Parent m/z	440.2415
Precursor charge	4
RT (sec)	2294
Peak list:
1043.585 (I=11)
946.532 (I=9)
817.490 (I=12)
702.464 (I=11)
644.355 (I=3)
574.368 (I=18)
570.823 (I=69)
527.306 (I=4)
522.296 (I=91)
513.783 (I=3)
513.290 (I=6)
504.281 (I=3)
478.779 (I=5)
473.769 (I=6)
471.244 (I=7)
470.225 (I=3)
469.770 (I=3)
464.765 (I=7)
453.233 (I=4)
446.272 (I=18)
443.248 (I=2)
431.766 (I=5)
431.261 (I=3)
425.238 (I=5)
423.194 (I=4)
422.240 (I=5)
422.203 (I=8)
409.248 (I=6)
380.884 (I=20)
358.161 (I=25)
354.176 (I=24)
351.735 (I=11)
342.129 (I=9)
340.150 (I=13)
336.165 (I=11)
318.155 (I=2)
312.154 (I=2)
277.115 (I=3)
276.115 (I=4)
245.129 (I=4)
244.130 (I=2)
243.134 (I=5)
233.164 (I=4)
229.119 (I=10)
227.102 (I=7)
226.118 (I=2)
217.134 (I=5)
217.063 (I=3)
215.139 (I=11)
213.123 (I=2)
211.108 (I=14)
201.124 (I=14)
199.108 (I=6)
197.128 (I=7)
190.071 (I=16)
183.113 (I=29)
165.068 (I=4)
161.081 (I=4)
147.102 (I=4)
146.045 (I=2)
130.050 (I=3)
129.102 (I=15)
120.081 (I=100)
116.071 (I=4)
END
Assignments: 446.27: y4, 574.37: y5 +K, 702.46: y6 +K, 351.74: y6++, 817.49: y7 +D, 409.25: y7++, 946.53: y8 +E, 473.77: y8++, 1043.59: y9 +P, 522.30: y9++, 570.82: y10++ +P, 380.88: y10+++, 644.36: y11++ +F, 229.12: b2 +EV, 358.16: b3 +E, 471.24: b4 +I, 464.77: y8-H2O++, 513.29: y9-H2O++, 513.78: y9-NH3++, 211.11: b2-H2O, 340.15: b3-H2O, 453.23: b4-H2O, 201.12: a2, 443.25: a4, 199.11: int PE-CO, 215.14: int EI-CO, 217.13: int FP-CO, 227.10: int PE, 243.13: int EI, 244.13: int DK, 245.13: int FP, 342.13: int PED, 470.23: int PEDK, 120.08: imm. F
Hits:
1) EVEIFPPEDKKAIRS (prob. 99%)
Modifications: none | Elemental formula: C79H128N20O25 | Monoisotopic mass: 1756.9359 Da | Mass error: +0.5 ppm | Matched intensity: 74% | Bond coverage: 10 of 14 | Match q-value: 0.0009 | Stretches of unproven order: E1-V2, A12-S15

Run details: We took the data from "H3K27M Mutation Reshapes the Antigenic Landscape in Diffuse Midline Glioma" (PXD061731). Species of origin: Homo sapiens. Sample details: strain: BT245; material: cells; genotype: H3K27M knockout (mutant H3F3A allele disrupted); health: diffuse midline glioma, H3K27-altered; treatment: untreated; medium: tumour stem medium; extract: HLA class I immunoprecipitation (W6/32). Was there a digestion step? No, the peptides were measured without protease treatment. Instrument used: Orbitrap Exploris 480. Fragmentation used: HCD.